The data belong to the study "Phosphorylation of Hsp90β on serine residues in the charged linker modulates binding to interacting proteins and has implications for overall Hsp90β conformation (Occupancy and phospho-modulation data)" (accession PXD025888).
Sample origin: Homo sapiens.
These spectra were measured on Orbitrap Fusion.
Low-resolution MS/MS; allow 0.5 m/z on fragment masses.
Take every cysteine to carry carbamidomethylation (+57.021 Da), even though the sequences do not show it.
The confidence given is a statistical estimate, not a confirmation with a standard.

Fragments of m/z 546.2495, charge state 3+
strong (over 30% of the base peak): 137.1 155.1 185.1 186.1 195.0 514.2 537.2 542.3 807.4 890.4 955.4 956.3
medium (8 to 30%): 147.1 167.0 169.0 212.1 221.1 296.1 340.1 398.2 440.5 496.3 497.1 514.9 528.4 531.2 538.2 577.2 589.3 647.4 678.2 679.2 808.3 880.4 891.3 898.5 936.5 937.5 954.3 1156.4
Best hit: GQTGHFEGSGHGSWGK[Label:13C(6)15N(2)]
Conf.: 99%
PTMs: a heavy SILAC label on K16; Formula: C64[13C]6H97N21[15N]2O23; Explained intensity: 39%; Protein: E3 ubiquitin-protein ligase RNF10 (RNF10, Q8N5U6); Position in protein: 152-167; Taxon: Homo sapiens; Neutral mass: 1635.727 Da; Order not shown by the fragments: G1-G4, F6-E7, G8-G10
Ion assignments: 137.1 -> y1-H2O, 155.1 -> y1, 169.0 -> b2-NH3, 195.0 -> y2-NH3, 212.1 -> y2, 340.1 -> y6++, 398.2 -> y3, 440.5 -> y9++, 496.3 -> y10-H2O++, 542.3 -> y5, 577.2 -> b12++, 647.4 -> y12++, 679.2 -> y6, 880.4 -> y9, 1156.4 -> y11